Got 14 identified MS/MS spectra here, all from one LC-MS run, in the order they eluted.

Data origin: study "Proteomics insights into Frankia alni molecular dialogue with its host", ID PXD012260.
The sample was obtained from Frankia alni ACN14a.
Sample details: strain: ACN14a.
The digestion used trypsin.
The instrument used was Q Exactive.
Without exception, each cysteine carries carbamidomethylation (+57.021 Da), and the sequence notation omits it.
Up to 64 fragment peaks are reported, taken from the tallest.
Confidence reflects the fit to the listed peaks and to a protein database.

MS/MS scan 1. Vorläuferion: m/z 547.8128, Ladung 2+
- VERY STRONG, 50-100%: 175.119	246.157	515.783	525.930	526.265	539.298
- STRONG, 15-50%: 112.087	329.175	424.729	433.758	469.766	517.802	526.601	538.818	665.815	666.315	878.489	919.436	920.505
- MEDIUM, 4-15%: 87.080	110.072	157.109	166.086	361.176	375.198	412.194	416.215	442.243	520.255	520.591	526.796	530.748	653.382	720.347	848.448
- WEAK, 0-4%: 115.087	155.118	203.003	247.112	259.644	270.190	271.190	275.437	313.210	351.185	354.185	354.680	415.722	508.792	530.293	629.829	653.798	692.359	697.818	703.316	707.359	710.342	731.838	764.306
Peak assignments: 175.119: y1 +R, 653.382: y5, 433.758: y7++ +GR, 442.243: b4, 539.298: b5 +P, 920.505: b8 +PQR, 157.109: y1-H2O, 313.210: y2-H2O, 112.087: Imm-R-NH3
Peptide matches:
1) VEGRPPQRR [85%]
Modified residues: none | Backbone bonds with an ion: 4 of 8 | Protein's organism: Frankia alni

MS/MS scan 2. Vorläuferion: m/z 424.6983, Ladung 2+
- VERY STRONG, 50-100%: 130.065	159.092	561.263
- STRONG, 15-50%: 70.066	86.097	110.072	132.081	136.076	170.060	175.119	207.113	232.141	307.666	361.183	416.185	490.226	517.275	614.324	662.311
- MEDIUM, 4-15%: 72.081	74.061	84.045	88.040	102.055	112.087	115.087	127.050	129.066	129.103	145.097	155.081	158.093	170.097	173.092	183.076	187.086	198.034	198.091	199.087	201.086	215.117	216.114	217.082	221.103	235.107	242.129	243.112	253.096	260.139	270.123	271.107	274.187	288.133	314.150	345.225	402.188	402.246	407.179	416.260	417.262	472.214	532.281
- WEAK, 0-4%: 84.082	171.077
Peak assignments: 175.119: y1 +R, 232.141: y2 +G, 361.183: y3 +E, 490.226: y4 +E, 561.263: y5 +A, 662.311: y6 +T, 288.133: b2 +WT, 158.093: y1-NH3, 472.214: y4-H2O, 270.123: b2-H2O, 260.139: a2, 416.185: parent-NH3++, 74.061: Imm-T, 84.045: Imm-E-H2O, 102.055: Imm-E, 112.087: Imm-R-NH3, 159.092: Imm-W
Peptide matches:
1) WTAEEGR [99%]
Modified residues: none | Backbone bonds with an ion: 6 of 6 | Protein's organism: Frankia alni

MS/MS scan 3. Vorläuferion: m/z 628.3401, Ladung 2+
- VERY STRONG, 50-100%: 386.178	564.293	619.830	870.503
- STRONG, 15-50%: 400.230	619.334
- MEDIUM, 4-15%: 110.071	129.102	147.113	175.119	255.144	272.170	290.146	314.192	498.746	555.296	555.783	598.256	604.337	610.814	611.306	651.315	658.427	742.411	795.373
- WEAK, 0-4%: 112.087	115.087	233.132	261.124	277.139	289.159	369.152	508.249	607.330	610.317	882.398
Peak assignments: 147.113: y1 +K, 658.427: y5, 870.503: y7 +PD, 386.178: b3 +RND, 598.256: b5 +PD, 498.746: b8++ +RLE, 129.102: y1-H2O, 369.152: b3-NH3, 619.334: parent-H2O++, 619.830: parent-NH3++, 112.087: Imm-R-NH3
Peptide matches:
1) RNDPDRLELK [90%]
Modified residues: none | Backbone bonds with an ion: 4 of 9 | Protein's organism: Frankia alni

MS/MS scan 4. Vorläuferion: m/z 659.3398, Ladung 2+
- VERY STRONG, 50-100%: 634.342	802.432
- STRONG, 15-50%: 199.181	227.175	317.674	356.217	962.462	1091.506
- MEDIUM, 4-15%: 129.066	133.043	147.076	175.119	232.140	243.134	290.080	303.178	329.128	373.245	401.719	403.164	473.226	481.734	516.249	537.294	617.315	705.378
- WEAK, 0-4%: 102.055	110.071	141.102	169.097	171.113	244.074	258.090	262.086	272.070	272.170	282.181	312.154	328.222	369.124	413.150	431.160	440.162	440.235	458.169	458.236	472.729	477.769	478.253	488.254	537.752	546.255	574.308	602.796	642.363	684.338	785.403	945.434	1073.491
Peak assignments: 175.119: y1 +R, 303.178: y2 +Q, 440.235: y3 +H, 537.294: y4 +P, 634.342: y5 +P, 317.674: y5++, 705.378: y6 +A, 802.432: y7 +P, 401.719: y7++, 962.462: y8 +C, 481.734: y8++, 1091.506: y9 +E, 546.255: y9++, 602.796: y10++ +L, 227.175: b2 +LL, 356.217: b3 +E, 516.249: b4 +C, 684.338: b6 +PA, 617.315: y5-NH3, 785.403: y7-NH3, 945.434: y8-NH3, 473.226: y8-NH3++, 1073.491: y9-H2O, 199.181: a2, 328.222: a3, 488.254: a4, 141.102: internal PA-CO, 169.097: internal PA, 243.134: internal LE, 258.090: internal CP, 262.086: internal EC-CO, 272.070: internal EC-H2O, 290.080: internal EC, 329.128: internal CPA, 403.164: internal LEC, 458.169: internal ECPA, 102.055: Imm-E, 110.071: Imm-H, 133.043: Imm-C(cam)
Peptide matches:
1) LLECPAPPHQR [99%]
Modified residues: only the fixed ones | Backbone bonds with an ion: 10 of 10 | Protein's organism: Frankia alni

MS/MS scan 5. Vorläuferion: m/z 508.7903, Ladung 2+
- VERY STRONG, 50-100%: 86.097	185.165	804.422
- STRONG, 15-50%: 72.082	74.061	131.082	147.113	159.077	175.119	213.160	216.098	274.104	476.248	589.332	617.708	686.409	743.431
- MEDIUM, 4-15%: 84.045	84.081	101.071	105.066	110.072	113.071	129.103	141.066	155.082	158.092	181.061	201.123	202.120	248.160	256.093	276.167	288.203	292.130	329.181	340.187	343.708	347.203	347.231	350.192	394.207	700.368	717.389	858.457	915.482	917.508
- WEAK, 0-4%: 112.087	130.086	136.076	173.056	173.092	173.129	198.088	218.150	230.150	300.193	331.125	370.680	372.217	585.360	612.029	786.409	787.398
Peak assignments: 175.119: y1 +R, 276.167: y2 +T, 347.203: y3 +A, 476.248: y4 +E, 589.332: y5 +I, 717.389: y6 +Q, 804.422: y7 +S, 917.508: y8 +L, 213.160: b2 +VL, 300.193: b3 +S, 158.092: y1-NH3, 700.368: y6-NH3, 350.192: y6-H2O++, 786.409: y7-H2O, 787.398: y7-NH3, 185.165: a2, 155.082: internal AT-H2O, 173.092: internal AT, 173.129: internal LS-CO, 198.088: internal SQ-H2O, 201.123: internal LS, 216.098: internal SQ, 329.181: internal LSQ, 72.082: Imm-V, 74.061: Imm-T, 84.045: Imm-E-H2O, 86.097: Imm-L/I, 101.071: Imm-Q, 112.087: Imm-R-NH3
Peptide matches:
1) VLSQIEATR [99%]
Modified residues: none | Backbone bonds with an ion: 8 of 8 | Protein's organism: Frankia alni

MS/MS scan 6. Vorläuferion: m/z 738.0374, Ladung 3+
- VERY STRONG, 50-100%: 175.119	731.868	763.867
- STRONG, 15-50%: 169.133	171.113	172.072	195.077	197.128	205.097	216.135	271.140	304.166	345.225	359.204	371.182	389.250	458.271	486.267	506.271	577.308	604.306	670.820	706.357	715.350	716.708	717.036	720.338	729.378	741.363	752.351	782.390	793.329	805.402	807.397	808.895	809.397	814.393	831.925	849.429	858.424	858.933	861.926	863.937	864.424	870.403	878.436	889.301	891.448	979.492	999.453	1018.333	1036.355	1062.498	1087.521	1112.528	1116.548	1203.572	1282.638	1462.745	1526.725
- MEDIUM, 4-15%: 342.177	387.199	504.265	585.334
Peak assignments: 175.119: y1 +R, 345.225: y3 +AV, 604.306: y6 +GSD, 741.363: y7 +H, 371.182: y7++, 870.403: y8 +E, 999.453: y9 +E, 1112.528: y10 +L, 1282.638: y12 +GL, 715.350: y13++ +M[Oxidation], 1526.725: y14 +P, 763.867: y14++, 814.393: y15++ +T, 216.135: b2 +SK, 387.199: b4 +GN, 486.267: b5 +V, 585.334: b6 +V, 731.868: y14-CH4SO++, 782.390: y15-CH4SO++, 359.204: a4, 458.271: a5, 716.708: parent-CH4SO+++, 271.140: internal GNV, 717.036: parent-CH4SO+++ isotope
Peptide matches:
1) SKGNVVTPM[Oxidation]GLLEEHGSDAVR [99%]
Modified residues: oxidation on M9 | Backbone bonds with an ion: 14 of 20 | Protein's organism: Frankia alni

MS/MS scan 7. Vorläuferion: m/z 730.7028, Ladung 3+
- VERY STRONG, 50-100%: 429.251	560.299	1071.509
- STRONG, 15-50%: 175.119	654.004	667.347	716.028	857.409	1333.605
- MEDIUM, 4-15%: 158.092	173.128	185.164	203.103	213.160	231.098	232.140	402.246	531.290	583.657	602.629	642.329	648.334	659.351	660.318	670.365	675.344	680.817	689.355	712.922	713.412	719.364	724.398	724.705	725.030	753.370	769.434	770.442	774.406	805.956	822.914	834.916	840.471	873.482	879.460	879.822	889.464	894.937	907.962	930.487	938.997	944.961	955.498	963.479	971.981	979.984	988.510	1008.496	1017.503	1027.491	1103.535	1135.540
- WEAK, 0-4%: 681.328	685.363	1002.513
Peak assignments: 175.119: y1 +R, 232.140: y2 +G, 402.246: y4 +VA, 531.290: y5 +E, 429.251: y8++ +AVR, 560.299: y10++ +FD, 667.347: y12++ +VD, 753.370: y14++ +GD, 654.004: y18+++, 231.098: b2 +TE, 685.363: b6, 857.409: b8 +GD, 1071.509: b10 +VD, 1333.605: b12 +FD, 894.937: b16++, 979.984: b18++ +VA, 1008.496: b19++ +G, 158.092: y1-NH3, 670.365: y6-NH3, 769.434: y7-NH3, 840.471: y8-NH3, 955.498: y9-NH3, 822.914: y15-NH3++, 907.962: y17-NH3++, 203.103: a2, 724.705: parent-H2O+++, 725.030: parent-NH3+++
Peptide matches:
1) TEQGLRGDVDFDAVREVAGR [90%]
Modified residues: none | Backbone bonds with an ion: 9 of 19 | Protein's organism: Frankia alni

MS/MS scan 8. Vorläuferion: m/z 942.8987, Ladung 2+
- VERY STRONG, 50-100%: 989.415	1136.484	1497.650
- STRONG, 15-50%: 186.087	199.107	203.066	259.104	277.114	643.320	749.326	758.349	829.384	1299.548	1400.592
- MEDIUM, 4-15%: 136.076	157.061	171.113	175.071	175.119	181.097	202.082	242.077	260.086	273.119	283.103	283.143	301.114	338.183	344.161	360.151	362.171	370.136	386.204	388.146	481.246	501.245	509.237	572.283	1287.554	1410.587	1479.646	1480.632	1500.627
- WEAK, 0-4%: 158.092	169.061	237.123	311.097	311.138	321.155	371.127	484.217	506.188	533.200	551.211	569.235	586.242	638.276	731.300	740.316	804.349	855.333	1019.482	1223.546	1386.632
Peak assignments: 175.119: y1 +R, 338.183: y2 +Y, 501.245: y3 +Y, 572.283: y4 +A, 643.320: y5 +A, 758.349: y6 +D, 829.384: y7 +A, 989.415: y8 +C, 1136.484: y9 +F, 1299.548: y10 +Y, 1400.592: y11 +T, 1497.650: y12 +P, 749.326: y12++, 203.066: b2 +SD, 260.086: b3 +G, 388.146: b4 +Q, 586.242: b6 +PT, 158.092: y1-NH3, 321.155: y2-NH3, 484.217: y3-NH3, 1479.646: y12-H2O, 1480.632: y12-NH3, 740.316: y12-H2O++, 804.349: y13-H2O++, 242.077: b3-H2O, 370.136: b4-H2O, 731.300: b7-H2O, 175.071: a2, 360.151: a4, 171.113: internal PT-CO, 181.097: internal PT-H2O, 186.087: internal GQ, 199.107: internal PT, 283.143: internal GQP, 301.114: internal DGQ, 311.138: internal YF, 344.161: internal PTY-H2O, 362.171: internal PTY, 509.237: internal PTYF, 136.076: Imm-Y
Peptide matches:
1) SDGQPTYFCADAAYYR [99%]
Modified residues: only the fixed ones | Backbone bonds with an ion: 14 of 15 | Protein's organism: Frankia alni

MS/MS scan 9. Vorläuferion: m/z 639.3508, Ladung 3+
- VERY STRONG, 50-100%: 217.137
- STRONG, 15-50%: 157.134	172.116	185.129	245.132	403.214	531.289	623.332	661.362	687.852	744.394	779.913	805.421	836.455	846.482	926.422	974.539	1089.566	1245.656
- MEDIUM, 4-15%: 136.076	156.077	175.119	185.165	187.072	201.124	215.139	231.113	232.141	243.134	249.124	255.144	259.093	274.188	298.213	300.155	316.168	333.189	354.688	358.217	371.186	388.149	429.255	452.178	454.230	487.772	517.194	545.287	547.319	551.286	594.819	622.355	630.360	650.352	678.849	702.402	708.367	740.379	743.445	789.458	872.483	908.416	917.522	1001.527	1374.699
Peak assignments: 175.119: y1 +R, 232.141: y2 +G, 333.189: y3 +T, 547.319: y5 +TL, 661.362: y6 +N, 789.458: y7 +K, 846.482: y8 +G, 917.522: y9 +A, 974.539: y10 +G, 487.772: y10++, 1089.566: y11 +D, 545.287: y11++, 594.819: y12++ +V, 1245.656: y13 +G, 623.332: y13++, 1374.699: y14 +E, 687.852: y14++, 744.394: y15++ +I, 779.913: y16++ +A, 836.455: y17++ +I, 245.132: b2 +MI, 358.217: b3 +I, 429.255: b4 +A, 678.849: y14-H2O++, 217.137: a2, 157.134: internal IA-CO, 185.129: internal IA, 187.072: internal EG, 215.139: internal TL, 243.134: internal IE, 298.213: internal IIA, 300.155: internal IEG
Peptide matches:
1) MIIAIEGVDGAGKNTLTGR [90%]
Modified residues: none | Backbone bonds with an ion: 16 of 18 | Protein's organism: Frankia alni

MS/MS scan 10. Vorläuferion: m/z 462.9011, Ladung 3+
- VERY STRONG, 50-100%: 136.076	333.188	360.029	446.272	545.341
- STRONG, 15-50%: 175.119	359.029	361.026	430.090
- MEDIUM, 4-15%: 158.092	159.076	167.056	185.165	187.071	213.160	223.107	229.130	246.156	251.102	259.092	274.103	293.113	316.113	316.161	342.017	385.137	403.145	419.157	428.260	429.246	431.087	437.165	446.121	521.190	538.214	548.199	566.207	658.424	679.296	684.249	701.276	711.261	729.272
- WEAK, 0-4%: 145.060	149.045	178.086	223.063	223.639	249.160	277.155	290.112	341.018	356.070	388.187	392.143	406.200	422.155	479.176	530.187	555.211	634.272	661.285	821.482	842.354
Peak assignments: 175.119: y1 +R, 246.156: y2 +A, 333.188: y3 +S, 446.272: y4 +L, 223.639: y4++, 545.341: y5 +V, 658.424: y6 +L, 821.482: y7 +Y, 251.102: b2 +YS, 437.165: b4 +GE, 566.207: b5 +E, 729.272: b6 +Y, 842.354: b7 +L, 158.092: y1-NH3, 229.130: y2-NH3, 316.161: y3-NH3, 428.260: y4-H2O, 429.246: y4-NH3, 290.112: b3-H2O, 419.157: b4-H2O, 548.199: b5-H2O, 711.261: b6-H2O, 223.107: a2, 538.214: a5, 701.276: a6, 145.060: internal SG, 159.076: internal SA, 185.165: internal LV-CO, 187.071: internal GE, 213.160: internal LV, 249.160: internal YL-CO, 259.092: internal EE, 274.103: internal SGE, 277.155: internal YL, 293.113: internal EY, 316.113: internal GEE, 388.187: internal EYL-H2O, 403.145: internal SGEE, 406.200: internal EYL, 422.155: internal EEY, 479.176: internal GEEY, 136.076: Imm-Y
Peptide matches:
1) YSGEEYLVLSAR [99%]
Modified residues: none | Backbone bonds with an ion: 9 of 11 | Protein's organism: Frankia alni

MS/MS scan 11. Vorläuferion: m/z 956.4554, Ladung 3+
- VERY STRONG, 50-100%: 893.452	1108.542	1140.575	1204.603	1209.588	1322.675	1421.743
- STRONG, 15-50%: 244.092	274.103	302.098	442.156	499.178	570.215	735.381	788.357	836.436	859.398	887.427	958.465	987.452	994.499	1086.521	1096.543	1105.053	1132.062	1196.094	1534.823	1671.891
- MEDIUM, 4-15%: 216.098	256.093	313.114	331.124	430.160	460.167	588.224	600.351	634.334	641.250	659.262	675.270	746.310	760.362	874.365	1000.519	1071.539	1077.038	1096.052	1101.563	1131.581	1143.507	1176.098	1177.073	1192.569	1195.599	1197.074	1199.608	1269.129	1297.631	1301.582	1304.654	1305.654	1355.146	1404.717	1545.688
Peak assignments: 634.334: y5, 735.381: y6 +T, 836.436: y7 +T, 893.452: y8 +G, 994.499: y9 +T, 1108.542: y10 +N, 1209.588: y11 +T, 1322.675: y12 +L, 1421.743: y13 +V, 1534.823: y14 +L, 1671.891: y15 +H, 1105.053: y20++, 1140.575: y21++ +A, 1176.098: y22++ +A, 1204.603: y23++ +G, 1269.129: y24++ +E, 1297.631: y25++ +G, 1355.146: y26++ +D, 274.103: b3 +SAD, 331.124: b4 +G, 460.167: b5 +E, 588.224: b7 +GA, 659.262: b8 +A, 1545.688: b16, 1192.569: y11-NH3, 1304.654: y12-H2O, 1305.654: y12-NH3, 1404.717: y13-NH3, 1096.052: y20-H2O++, 1096.543: y20-NH3++, 1131.581: y21-H2O++, 1132.062: y21-NH3++, 1195.599: y23-H2O++, 1196.094: y23-NH3++, 256.093: b3-H2O, 313.114: b4-H2O, 442.156: b5-H2O, 499.178: b6-H2O, 570.215: b7-H2O, 641.250: b8-H2O, 216.098: internal TN, 244.092: internal ADG, 302.098: internal DGE
Peptide matches:
1) SADGEGAAGSTYEHLVLTNTGTTSCVLR [99%]
Modified residues: only the fixed ones | Backbone bonds with an ion: 18 of 27 | Protein's organism: Frankia alni

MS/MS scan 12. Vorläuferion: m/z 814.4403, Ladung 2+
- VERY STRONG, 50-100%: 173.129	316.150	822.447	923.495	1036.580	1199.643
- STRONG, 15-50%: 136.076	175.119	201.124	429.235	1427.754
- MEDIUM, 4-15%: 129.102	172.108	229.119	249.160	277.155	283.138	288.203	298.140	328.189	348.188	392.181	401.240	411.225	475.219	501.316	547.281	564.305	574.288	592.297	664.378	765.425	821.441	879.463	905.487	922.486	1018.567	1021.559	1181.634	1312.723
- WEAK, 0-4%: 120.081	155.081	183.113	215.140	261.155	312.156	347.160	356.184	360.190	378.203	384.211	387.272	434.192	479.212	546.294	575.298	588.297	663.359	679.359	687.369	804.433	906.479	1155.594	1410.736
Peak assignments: 175.119: y1 +R, 288.203: y2 +L, 387.272: y3 +V, 501.316: y4 +N, 664.378: y5 +Y, 765.425: y6 +T, 822.447: y7 +G, 923.495: y8 +T, 1036.580: y9 +L, 1199.643: y10 +Y, 1312.723: y11 +L, 1427.754: y12 +D, 201.124: b2 +TV, 316.150: b3 +D, 429.235: b4 +L, 592.297: b5 +Y, 804.433: y7-H2O, 905.487: y8-H2O, 1018.567: y9-H2O, 1181.634: y10-H2O, 1410.736: y12-NH3, 183.113: b2-H2O, 298.140: b3-H2O, 411.225: b4-H2O, 574.288: b5-H2O, 687.369: b6-H2O, 173.129: a2, 401.240: a4, 564.305: a5, 215.140: internal LT, 229.119: internal DL, 249.160: internal LY-CO, 277.155: internal LY, 328.189: internal VDL, 360.190: internal YLT-H2O, 378.203: internal YLT, 392.181: internal DLY, 136.076: Imm-Y
Peptide matches:
1) TVDLYLTGTYNVLR [99%]
Modified residues: none | Backbone bonds with an ion: 12 of 13 | Protein's organism: Frankia alni

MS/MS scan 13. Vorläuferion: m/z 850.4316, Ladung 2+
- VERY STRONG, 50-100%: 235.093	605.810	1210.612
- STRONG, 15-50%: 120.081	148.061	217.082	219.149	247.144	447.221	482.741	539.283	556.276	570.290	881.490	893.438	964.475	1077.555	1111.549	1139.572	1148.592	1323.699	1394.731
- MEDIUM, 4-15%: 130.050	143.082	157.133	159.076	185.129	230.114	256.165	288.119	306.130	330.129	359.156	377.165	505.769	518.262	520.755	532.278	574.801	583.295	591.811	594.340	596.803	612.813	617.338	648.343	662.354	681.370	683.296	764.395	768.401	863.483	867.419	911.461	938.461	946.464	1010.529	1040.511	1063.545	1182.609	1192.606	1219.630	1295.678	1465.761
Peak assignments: 148.061: y1 +E, 235.093: y2 +S, 306.130: y3 +A, 377.165: y4 +A, 247.144: b2 +VF, 594.340: b5 +PIH, 681.370: b6 +S, 768.401: b7 +S, 881.490: b8 +I, 1010.529: b9 +E, 505.769: b9++, 1139.572: b10 +E, 570.290: b10++, 1210.612: b11 +A, 605.810: b11++, 1323.699: b12 +L, 662.354: b12++, 1394.731: b13 +A, 1465.761: b14 +A, 130.050: y1-H2O, 217.082: y2-H2O, 288.119: y3-H2O, 359.156: y4-H2O, 863.483: b8-H2O, 1192.606: b11-H2O, 596.803: b11-H2O++, 219.149: a2, 1182.609: a11, 143.082: internal AA, 157.133: internal AL-CO, 159.076: internal AS, 185.129: internal AL, 230.114: internal AAS, 256.165: internal ALA, 330.129: internal EEA, 120.081: Imm-F
Peptide matches:
1) VFPIHSSIEEALAASE [99%]
Modified residues: none | Backbone bonds with an ion: 12 of 15 | Protein's organism: Frankia alni

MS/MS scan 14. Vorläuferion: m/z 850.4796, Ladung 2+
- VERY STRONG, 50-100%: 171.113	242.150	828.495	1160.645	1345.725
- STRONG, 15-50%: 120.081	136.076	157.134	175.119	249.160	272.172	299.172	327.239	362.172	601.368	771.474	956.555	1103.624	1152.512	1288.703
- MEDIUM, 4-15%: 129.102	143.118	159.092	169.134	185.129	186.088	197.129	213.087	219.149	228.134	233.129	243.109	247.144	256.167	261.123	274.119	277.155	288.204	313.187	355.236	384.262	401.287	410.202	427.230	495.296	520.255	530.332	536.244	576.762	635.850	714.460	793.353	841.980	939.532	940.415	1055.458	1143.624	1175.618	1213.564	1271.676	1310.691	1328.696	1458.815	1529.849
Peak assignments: 175.119: y1 +R, 288.204: y2 +I, 401.287: y3 +L, 530.332: y4 +E, 601.368: y5 +A, 771.474: y7 +GL, 828.495: y8 +G, 956.555: y9 +Q, 1103.624: y10 +F, 1160.645: y11 +G, 1288.703: y12 +Q, 1345.725: y13 +G, 1458.815: y14 +I, 1529.849: y15 +A, 171.113: b2 +VA, 242.150: b3 +A, 355.236: b4 +I, 384.262: y3-NH3, 939.532: y9-NH3, 1143.624: y11-NH3, 1271.676: y12-NH3, 635.850: y12-H2O++, 1328.696: y13-NH3, 143.118: a2, 327.239: a4, 157.134: internal AI-CO, 185.129: internal AI, 186.088: internal GQ, 228.134: internal GGL, 243.109: internal GQG, 256.167: internal AAI, 299.172: internal IGQ, 313.187: internal AAIG, 120.081: Imm-F
Peptide matches:
1) VAAIGQGFQGGLAELIR [99%]
Modified residues: none | Backbone bonds with an ion: 14 of 16 | Protein's organism: Frankia alni